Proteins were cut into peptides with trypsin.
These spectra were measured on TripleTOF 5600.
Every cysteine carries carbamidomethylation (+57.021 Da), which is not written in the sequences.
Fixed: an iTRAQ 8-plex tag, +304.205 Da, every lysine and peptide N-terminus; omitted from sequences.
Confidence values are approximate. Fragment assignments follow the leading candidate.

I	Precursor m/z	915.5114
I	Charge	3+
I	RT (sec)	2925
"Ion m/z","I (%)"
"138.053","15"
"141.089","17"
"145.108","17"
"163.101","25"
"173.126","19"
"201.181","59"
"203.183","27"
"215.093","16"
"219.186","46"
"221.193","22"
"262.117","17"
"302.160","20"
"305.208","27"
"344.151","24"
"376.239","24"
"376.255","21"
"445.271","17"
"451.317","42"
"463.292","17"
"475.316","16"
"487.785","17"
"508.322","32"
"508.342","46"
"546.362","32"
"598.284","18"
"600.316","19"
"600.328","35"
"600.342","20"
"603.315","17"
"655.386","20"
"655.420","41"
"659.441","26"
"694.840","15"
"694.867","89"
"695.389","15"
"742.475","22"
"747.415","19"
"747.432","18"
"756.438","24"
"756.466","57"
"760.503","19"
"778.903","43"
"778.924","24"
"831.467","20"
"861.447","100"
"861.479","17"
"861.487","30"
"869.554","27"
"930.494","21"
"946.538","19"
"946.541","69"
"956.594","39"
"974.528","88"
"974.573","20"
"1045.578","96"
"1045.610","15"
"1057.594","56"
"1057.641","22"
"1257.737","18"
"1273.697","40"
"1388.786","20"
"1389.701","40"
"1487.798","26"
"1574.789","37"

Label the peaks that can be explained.
861.447 b5
1045.578 b7
694.867 b10²⁺
974.528 b6
946.541 a6
756.466 y4
508.342 y2
778.903 b12-H2O²⁺
451.317 y1
655.420 y3
1273.697 b9
956.594 y6
1574.789 b12
869.554 y5
1487.798 b11
1057.641 y7
376.255 b1
600.342 b3
747.415 b4
1257.737 y9
487.785 b6²⁺
463.292 b2
445.271 b2-H2O

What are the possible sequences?
ASHFNIALDDVSITSLTFGK (0.99)

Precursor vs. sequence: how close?
The theoretical m/z is 915.5075, which gives an error of +4.3 ppm.

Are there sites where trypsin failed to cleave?
The peptide contains none.

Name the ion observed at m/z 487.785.
mz=487.785; ion=b6²⁺; description=the first 6 residues (ASHFNI), charge 2+

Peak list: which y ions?
y1, y2, y3, y4, y5, y6, y7 and y9.